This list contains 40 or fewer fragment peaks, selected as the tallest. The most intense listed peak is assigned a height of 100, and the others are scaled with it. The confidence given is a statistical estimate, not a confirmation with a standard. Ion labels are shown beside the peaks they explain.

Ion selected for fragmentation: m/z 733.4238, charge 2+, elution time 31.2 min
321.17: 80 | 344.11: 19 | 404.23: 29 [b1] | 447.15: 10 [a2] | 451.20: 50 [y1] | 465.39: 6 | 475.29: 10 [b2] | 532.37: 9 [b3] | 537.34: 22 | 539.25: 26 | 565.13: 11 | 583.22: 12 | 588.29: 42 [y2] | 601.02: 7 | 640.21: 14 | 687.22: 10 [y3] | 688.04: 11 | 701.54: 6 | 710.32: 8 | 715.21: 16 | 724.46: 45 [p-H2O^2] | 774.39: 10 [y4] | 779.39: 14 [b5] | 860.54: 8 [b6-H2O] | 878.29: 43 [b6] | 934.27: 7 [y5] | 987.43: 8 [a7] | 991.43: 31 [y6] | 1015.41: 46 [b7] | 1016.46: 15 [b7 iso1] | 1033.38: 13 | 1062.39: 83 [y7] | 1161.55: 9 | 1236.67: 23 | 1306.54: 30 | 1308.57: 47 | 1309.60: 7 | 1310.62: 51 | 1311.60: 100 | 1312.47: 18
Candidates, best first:
- (tmtpro)-VAGC(cam)SVHK(tmtpro) (prob. 0.99)
Elemental formula: C51[13C]14H110N14[15N]4O17S | Precursor error: -2.6 ppm | Backbone bonds with an ion: 7 of 7 | Protein match: RNA-binding protein Raly (RALY, Q9UKM9) | Residues: 48-55 | Precursor neutral mass: 1464.833 Da

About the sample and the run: The sample originates from Homo sapiens. Enzymatic digestion was performed using trypsin. Setup: Orbitrap Fusion Lumos, CID. Fragments were measured at unit resolution, so match them within 0.5 m/z.